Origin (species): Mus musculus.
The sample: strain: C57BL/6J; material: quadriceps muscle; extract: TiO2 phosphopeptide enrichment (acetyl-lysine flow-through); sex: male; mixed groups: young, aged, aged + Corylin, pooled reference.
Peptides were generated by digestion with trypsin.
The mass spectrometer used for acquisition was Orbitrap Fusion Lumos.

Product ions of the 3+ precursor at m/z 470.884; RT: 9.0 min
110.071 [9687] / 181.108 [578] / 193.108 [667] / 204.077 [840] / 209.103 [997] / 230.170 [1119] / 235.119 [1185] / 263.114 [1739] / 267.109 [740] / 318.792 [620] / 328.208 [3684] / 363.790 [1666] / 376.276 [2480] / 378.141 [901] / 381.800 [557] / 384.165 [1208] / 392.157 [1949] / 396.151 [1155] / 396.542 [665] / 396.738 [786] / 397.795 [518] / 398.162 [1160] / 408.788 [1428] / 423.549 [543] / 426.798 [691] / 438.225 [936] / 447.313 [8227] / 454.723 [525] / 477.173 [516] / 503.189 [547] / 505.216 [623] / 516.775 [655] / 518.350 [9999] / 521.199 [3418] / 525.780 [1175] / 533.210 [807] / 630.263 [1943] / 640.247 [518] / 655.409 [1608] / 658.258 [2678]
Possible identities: {"[Acetyl]-T[Phospho]HEEHHAAK[TMT6plex]": "99%"}
Calculated mass: 1409.6292 Da; Cleavages seen: 7 of 8; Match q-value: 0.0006; Species: Mus musculus
Ion assignments:
y1	376.276
y2	447.313
y3	518.350
y4	655.409
y4++	328.208
y5++	396.738
y7++	525.780
y8+++	396.542
y7-H2O++	516.775
b2-H3PO4	263.114
b3-H3PO4	392.157
b4-H3PO4	521.199
b5-H3PO4	658.258
b6-H3PO4++	398.162
parent-H3PO4+++	438.225
internal HA-CO	181.108
internal HA	209.103
internal HE	267.109
internal HEE-H2O	378.141
internal HEE	396.151
internal HEEH	533.210
imm. H	110.071
cleaved tag	230.170